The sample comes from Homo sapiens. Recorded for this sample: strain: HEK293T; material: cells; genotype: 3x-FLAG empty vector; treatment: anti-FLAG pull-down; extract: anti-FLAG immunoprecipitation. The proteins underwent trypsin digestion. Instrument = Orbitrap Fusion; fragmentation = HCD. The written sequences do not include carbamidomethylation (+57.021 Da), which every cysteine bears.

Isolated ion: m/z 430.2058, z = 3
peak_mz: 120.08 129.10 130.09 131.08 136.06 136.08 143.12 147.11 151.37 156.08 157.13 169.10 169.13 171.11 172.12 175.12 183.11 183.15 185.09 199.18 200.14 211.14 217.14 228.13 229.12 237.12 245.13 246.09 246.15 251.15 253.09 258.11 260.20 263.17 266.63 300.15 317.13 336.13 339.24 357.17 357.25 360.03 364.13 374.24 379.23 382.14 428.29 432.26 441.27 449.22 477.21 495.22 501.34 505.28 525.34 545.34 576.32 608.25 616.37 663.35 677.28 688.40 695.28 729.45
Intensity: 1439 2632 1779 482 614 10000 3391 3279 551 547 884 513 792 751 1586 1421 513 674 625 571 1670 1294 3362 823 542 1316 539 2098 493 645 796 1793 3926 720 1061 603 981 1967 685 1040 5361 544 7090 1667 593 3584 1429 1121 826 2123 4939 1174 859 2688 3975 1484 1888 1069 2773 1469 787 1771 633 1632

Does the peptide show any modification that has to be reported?
No modification to report.

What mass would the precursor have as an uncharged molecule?
First m/z − 1.00728, then × 3: 1287.596 Da.

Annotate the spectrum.
147.11 y1+ | 260.20 y2+ | 374.24 y3+ | 505.28 y4+ | 576.32 y5+ | 663.35 y6+ | 382.14 b3+ | 495.22 b4+ | 129.10 y1-H2O+ | 130.09 y1-NH3+ | 364.13 b3-H2O+ | 477.21 b4-H2O+ | 608.25 b5-H2O+ | 695.28 b6-H2O+ | 317.13 internal-AMN

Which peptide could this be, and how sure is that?
EDHLMSAMNIK
Estimated probability: 99%